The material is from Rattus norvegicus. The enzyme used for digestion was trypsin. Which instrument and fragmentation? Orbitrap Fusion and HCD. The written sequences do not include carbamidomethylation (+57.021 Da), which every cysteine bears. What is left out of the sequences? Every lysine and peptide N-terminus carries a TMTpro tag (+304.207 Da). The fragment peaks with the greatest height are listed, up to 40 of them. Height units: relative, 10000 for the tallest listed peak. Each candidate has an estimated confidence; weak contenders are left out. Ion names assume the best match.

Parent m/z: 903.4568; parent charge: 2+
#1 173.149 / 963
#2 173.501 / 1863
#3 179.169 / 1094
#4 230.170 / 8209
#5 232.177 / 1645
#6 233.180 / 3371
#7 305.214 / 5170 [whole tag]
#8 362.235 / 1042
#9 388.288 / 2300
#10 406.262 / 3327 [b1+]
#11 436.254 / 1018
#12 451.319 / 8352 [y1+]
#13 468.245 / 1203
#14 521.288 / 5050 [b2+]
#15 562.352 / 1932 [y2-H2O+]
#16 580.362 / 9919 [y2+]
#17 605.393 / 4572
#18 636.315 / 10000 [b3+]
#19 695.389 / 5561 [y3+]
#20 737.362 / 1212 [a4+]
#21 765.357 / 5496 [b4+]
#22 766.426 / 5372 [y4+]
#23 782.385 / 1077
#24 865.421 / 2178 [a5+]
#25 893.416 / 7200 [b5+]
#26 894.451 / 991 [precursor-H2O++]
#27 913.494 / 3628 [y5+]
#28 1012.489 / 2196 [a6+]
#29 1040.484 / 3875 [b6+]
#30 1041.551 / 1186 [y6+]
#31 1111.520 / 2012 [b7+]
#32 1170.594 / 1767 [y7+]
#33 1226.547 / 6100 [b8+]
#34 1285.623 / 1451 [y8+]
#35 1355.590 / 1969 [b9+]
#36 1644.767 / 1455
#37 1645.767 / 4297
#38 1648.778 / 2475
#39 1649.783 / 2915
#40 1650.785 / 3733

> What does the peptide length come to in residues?
Number of residues: 10.

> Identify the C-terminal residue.
Lysine, i.e. K.

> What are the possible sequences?
TDDEQFADEK
Reliability: 0.99
Alternatives: n/a

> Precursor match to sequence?
Calculation gives m/z 903.4561, hence an error of +0.8 ppm.

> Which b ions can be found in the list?
b1, b2, b3, b4, b5, b6, b7, b8 and b9.

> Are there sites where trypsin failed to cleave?
Zero missed sites.